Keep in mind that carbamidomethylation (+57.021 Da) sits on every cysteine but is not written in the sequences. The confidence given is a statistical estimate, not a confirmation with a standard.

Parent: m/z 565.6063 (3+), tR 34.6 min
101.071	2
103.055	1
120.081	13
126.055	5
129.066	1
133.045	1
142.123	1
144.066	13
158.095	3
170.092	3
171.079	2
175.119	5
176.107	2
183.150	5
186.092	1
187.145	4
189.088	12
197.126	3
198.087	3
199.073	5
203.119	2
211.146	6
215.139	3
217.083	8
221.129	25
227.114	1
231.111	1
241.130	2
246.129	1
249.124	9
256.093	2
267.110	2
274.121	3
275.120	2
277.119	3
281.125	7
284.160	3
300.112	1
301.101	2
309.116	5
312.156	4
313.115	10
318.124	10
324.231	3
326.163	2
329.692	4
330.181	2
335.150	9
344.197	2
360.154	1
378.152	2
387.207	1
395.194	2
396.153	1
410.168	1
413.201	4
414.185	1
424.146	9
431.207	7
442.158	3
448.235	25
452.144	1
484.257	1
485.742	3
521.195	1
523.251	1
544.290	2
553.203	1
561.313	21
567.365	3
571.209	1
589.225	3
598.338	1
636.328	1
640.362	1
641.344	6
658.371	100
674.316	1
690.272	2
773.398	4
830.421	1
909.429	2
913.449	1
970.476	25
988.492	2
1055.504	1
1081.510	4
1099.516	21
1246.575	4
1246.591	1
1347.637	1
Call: DTITFEGTGDPLLCR, 99%
Formula: C72H115N19O26S | Precursor error: -0.6 ppm | Cleavages seen: 9 of 14 | Protein match: Ectonucleoside triphosphate diphosphohydrolase 3 (ENTPD3, G1SZ11) | Organism: Oryctolagus cuniculus | Stretches of unproven order: D1-T2, I3-E6, G7-T8
Peak annotations:
mz,ion
120.08,immonium F
133.05,immonium C(cam)
158.10,y1-NH3
175.12,y1
183.15,internal PL-CO
187.15,internal TI-CO
189.09,a2
199.07,b2-H2O
211.15,internal PL
215.14,internal TI
217.08,b2
221.13,internal TF-CO
231.11,internal TF-H2O
246.13,internal LC-CO
249.12,internal TF
274.12,internal LC
277.12,internal FE
312.16,b3-H2O
318.12,y2-NH3
324.23,internal PLL
329.69,y5 2+
335.15,y2
387.21,y6 2+
413.20,b4-H2O
448.24,y3
484.26,internal PLLC
485.74,y9-H2O 2+
544.29,y4-NH3
561.31,y4
641.34,y5-NH3
658.37,y5
674.32,y12-H2O 2+
773.40,y6
830.42,y7
913.45,y8-H2O
970.48,y9-H2O
988.49,y9
1099.52,y10-H2O
1246.59,y11-H2O
1347.64,y12-H2O

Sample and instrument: Sample species: Oryctolagus cuniculus. Sample details: strain: paternal line R; material: seminal plasma; extract: 1D SDS-PAGE gel slices, in-gel trypsin digest. The enzyme used for digestion was trypsin. Tandem mass spectra were obtained on TripleTOF 5600.